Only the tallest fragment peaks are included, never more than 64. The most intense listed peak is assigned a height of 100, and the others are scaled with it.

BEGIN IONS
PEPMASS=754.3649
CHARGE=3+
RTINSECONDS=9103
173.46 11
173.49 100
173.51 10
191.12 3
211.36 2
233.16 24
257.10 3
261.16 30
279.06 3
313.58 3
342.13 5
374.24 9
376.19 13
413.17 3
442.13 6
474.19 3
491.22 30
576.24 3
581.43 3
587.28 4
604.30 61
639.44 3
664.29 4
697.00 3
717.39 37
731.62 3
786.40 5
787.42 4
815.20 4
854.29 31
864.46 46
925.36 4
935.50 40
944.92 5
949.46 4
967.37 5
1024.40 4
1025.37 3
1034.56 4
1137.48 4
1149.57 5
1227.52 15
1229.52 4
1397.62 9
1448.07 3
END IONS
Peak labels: none made
Peptide call: not identified

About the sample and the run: The sample is from Sus scrofa. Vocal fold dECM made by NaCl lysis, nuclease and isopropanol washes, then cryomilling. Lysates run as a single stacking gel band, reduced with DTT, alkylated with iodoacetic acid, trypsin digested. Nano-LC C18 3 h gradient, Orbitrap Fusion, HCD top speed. Sample conditions: material: small intestinal submucosa; treatment: decellularized (commercial). Protease used: trypsin. MS instrument: Orbitrap Fusion.